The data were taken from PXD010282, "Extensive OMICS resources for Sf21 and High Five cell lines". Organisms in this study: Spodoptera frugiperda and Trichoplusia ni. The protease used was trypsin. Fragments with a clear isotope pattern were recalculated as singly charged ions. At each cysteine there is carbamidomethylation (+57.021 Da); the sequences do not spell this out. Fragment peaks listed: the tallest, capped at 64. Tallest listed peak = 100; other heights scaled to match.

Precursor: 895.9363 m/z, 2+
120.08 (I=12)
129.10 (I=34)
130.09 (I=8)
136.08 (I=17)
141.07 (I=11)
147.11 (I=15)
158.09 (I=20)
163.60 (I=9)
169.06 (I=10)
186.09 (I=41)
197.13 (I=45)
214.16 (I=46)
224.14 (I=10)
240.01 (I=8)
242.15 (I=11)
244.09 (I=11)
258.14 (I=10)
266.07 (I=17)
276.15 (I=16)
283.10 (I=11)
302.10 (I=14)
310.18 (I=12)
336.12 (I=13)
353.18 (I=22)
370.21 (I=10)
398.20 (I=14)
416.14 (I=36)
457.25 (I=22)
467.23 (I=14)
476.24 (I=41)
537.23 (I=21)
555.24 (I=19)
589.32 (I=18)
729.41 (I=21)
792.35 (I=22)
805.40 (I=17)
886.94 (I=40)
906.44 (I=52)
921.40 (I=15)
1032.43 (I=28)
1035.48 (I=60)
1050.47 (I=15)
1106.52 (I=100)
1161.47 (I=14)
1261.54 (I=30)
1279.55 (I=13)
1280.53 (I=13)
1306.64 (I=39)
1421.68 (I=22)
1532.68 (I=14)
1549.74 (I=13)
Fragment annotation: 147.11 y1, 276.15 y2, 476.24 y4, 589.32 y5, 805.40 y7, 906.44 y8, 1035.48 y9, 1106.52 y10, 1306.64 y12, 1421.68 y13, 1549.74 y14, 242.15 b2, 370.21 b3, 129.10 y1-H2O, 130.09 y1-NH3, 258.14 y2-H2O, 1532.68 y14-NH3, 224.14 b2-H2O, 353.18 b3-NH3, 467.23 b4-H2O, 555.24 b5-NH3, 214.16 a2, 886.94 prec-H2O++, 244.09 internal-QD
Sequences that fit:
- QLQDSLAETSELAEEK	confident, 99%
Modified residues: none; Elemental formula: C74H123N19O32; Backbone bonds with an ion: 11 of 15; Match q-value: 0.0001; Source protein: ATP-binding cassette sub-family B member 10, mitochondrial (LOC113496202, A0A7E5VS82); Position in protein: 294-309; Organism: Trichoplusia ni; Observed mass: 1789.858 Da